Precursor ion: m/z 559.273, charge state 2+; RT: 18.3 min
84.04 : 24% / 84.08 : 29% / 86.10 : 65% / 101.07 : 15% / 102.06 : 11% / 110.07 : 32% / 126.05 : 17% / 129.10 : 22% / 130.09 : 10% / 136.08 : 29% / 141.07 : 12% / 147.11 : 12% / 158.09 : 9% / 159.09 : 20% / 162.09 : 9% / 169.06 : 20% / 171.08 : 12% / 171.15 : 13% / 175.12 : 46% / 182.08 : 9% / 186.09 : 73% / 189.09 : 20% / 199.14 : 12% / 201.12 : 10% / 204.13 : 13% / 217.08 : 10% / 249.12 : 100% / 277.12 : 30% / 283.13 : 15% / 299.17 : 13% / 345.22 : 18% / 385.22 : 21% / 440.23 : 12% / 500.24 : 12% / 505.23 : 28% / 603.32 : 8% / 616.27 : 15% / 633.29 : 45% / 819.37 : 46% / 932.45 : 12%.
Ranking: {"ANLWQSQDR": 0.99}
Mods: none
Formula: C47H72N16O16
Intensity explained: 46%
Measured neutral mass: 1116.531 Da
Order not fixed by the main ion series: A1-N2, S6-D8
What each peak is: 175.12: y(1), 505.23: y(4), 633.29: y(5), 819.37: y(6), 932.45: y(7), 186.09: b(2), 299.17: b(3), 616.27: y(5)-17, 169.06: b(2)-17, 158.09: a(2), 84.04: imm. Q-17, 86.10: imm. L/I, 101.07: imm. Q, 159.09: imm. W

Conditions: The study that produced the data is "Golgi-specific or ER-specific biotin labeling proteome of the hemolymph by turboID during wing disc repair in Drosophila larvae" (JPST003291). Species of origin: Drosophila melanogaster. The sample: material: larval hemolymph; genotype: fat body Mgat2-V5-TurboID (Golgi-targeted); treatment: wing disc ablation. Protease: trypsin. Acquired on Q Exactive with HCD.